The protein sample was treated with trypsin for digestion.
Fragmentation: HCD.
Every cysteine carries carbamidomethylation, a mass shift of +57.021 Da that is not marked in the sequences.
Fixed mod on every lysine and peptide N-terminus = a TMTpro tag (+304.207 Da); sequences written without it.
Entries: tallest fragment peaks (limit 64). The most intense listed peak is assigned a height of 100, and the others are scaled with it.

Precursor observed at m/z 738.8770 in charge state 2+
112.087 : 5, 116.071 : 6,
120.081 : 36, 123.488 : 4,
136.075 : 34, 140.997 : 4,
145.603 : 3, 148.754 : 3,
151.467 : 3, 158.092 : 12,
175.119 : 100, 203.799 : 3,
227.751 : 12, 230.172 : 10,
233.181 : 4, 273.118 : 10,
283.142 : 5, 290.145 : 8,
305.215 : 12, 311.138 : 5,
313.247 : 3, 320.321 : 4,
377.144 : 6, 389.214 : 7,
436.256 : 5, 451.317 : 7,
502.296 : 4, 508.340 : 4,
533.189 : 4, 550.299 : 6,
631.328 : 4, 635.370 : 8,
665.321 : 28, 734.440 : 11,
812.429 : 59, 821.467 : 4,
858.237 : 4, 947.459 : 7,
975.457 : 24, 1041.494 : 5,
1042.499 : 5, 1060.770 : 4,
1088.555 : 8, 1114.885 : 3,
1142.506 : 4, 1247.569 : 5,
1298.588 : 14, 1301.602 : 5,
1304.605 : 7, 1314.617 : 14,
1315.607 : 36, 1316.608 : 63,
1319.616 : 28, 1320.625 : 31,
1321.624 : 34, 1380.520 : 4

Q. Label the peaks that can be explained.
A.
175.12 → y(1) +R
290.15 → y(2) +D
389.21 → y(3) +V
502.30 → y(4) +I
812.43 → y(6) +FY
1041.49 → y(8) +ND
436.26 → b(1) +M
550.30 → b(2) +N
665.32 → b(3) +D
975.46 → b(5) +FY
1088.56 → b(6) +I
158.09 → y(1)-NH3
273.12 → y(2)-NH3
947.46 → a(5)
283.14 → FY-CO internal
311.14 → FY internal
377.14 → NDF internal
112.09 → immonium R-NH3
120.08 → immonium F
136.08 → immonium Y
305.22 → cleaved tag
1042.50 → y(8) isotope

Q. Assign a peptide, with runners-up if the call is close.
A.
* MNDFYIVDR (0.99)

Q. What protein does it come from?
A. Anoctamin-6 (ANO6, Q4KMQ2), residues 191 to 199.